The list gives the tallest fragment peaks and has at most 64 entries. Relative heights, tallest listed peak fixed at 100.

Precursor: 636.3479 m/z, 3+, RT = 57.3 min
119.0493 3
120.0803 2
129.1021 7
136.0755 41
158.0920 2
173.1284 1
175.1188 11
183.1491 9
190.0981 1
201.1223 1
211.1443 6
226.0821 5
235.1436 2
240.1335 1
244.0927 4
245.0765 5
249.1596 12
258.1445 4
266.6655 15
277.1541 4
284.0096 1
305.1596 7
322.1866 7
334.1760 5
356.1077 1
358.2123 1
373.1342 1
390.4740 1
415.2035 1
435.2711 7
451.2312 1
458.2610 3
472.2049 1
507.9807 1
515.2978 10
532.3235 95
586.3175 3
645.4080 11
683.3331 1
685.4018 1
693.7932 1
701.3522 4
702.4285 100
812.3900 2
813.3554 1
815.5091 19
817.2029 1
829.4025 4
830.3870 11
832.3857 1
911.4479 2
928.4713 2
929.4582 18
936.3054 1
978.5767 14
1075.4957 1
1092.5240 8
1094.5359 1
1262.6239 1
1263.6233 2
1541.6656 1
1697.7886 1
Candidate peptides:
* KETVQN[+0.9840]EVYLGLPIFR, probability 0.95
Calculated mass: 1906.0200 Da
Cleavages seen: 13 of 15
Protein match: Splicing factor YJU2 (YJU2, Q9BW85)
Species: Homo sapiens
Observed mass: 1906.022 Da
Assigned peaks:
119.0493 3 ?
120.0803 2 imm F
129.1021 7 ?
136.0755 41 imm Y
158.0920 2 y1-17
173.1284 1 internal-TV-28
175.1188 11 y1
183.1491 9 internal-LP-28
190.0981 1 ?
201.1223 1 internal-TV
211.1443 6 internal-LP
226.0821 5 ?
235.1436 2 ?
240.1335 1 b2-18
244.0927 4 internal-QN[+0.9840]
245.0765 5 internal-N[+0.9840]E
249.1596 12 internal-YL-28
258.1445 4 b2
266.6655 15 y4^2
277.1541 4 internal-YL
284.0096 1 ?
305.1596 7 y2-17
322.1866 7 y2
334.1760 5 internal-YLG
356.1077 1 ?
358.2123 1 internal-PIF
373.1342 1 internal-QN[+0.9840]E
390.4740 1 ?
415.2035 1 ?
435.2711 7 y3
451.2312 1 ?
458.2610 3 b4
472.2049 1 internal-VQN[+0.9840]E
507.9807 1 ?
515.2978 10 y4-17
532.3235 95 y4
586.3175 3 b5
645.4080 11 y5
683.3331 1 b6-18
685.4018 1 y6-17
693.7932 1 ?
701.3522 4 b6
702.4285 100 y6
812.3900 2 ?
813.3554 1 b7-17
815.5091 19 y7
817.2029 1 ?
829.4025 4 ?
830.3870 11 b7
832.3857 1 ?
911.4479 2 b8-18
928.4713 2 ?
929.4582 18 b8
936.3054 1 ?
978.5767 14 y8
1075.4957 1 b9-17
1092.5240 8 b9
1094.5359 1 ?
1262.6239 1 b11
1263.6233 2 b11 isotope
1541.6656 1 ?
1697.7886 1 ?

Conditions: The sample is from Homo sapiens. The enzyme used for digestion was trypsin. Which fragmentation method? HCD.